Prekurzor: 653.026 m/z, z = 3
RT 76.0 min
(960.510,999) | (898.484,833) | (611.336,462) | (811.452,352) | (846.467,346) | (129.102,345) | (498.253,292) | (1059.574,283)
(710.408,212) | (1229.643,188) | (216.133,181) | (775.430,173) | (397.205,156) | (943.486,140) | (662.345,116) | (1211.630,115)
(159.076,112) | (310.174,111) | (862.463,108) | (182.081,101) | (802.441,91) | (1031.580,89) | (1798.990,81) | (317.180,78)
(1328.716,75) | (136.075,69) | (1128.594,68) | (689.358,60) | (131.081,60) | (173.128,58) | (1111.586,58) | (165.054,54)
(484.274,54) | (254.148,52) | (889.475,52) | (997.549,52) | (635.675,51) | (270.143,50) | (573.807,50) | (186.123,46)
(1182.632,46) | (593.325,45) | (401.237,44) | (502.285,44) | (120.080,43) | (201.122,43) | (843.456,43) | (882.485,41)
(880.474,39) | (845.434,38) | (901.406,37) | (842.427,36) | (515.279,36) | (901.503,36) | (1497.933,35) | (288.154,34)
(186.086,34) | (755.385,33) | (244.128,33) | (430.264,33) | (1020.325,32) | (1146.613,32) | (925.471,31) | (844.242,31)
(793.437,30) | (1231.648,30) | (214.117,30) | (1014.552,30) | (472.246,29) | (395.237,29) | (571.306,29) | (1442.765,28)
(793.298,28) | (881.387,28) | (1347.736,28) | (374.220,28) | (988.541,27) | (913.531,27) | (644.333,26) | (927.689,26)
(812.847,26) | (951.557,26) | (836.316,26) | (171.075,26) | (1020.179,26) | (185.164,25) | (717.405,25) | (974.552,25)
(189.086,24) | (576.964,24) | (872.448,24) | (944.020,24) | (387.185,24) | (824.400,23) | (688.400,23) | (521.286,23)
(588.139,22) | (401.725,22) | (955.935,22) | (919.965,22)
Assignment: ASLDKFLANVSTVLTSKY
How sure: 99%
Modified residues: none | Molecular formula: C89H145N21O28 | Share of listed intensity explained: 76% | Bonds covered: 16 of 17 | Measured neutral mass: 1956.056 Da | Residues whose order the peaks leave open: A1-S2
Fragment annotation:
* 960.510 = b9
* 898.484 = y8
* 611.336 = y5
* 811.452 = y7
* 846.467 = b8
* 498.253 = y4
* 1059.574 = b10
* 710.408 = y6
* 1229.643 = b12-H2O
* 216.133 = internal SK
* 775.430 = b7
* 397.205 = y3
* 943.486 = b9-NH3
* 662.345 = b6
* 159.076 = b2
* 310.174 = y2
* 182.081 = y1
* 1031.580 = a10
* 1798.990 = y16
* 317.180 = internal TSK
* 1328.716 = b13-H2O
* 136.075 = immonium Y
* 1128.594 = b11-H2O
* 131.081 = a2
* 173.128 = internal SL-CO
* 1111.586 = y10
* 254.148 = b3-H2O
* 997.549 = y9
* 270.143 = internal VST-H2O
* 573.807 = b11 2+
* 186.123 = internal NV-CO
* 1182.632 = y11
* 593.325 = y5-H2O
* 401.237 = internal STVL
* 120.080 = immonium F
* 201.122 = internal SL
* 843.456 = y15 2+
* 880.474 = y8-H2O
* 515.279 = b5
* 288.154 = internal VST
* 186.086 = internal AN
* 244.128 = internal DK
* 430.264 = internal LTSK
* 1146.613 = b11
* 793.437 = y7-H2O
* 214.117 = internal NV
* 472.246 = b9-NH3 2+
* 644.333 = b6-H2O
* 171.075 = internal ST-H2O
* 189.086 = internal ST
* 387.185 = b4
* 521.286 = b10-H2O 2+

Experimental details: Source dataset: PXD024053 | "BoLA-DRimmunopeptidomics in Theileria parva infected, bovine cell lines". Sample source (organism): Bos taurus. No protease digestion was performed before the peptides were measured.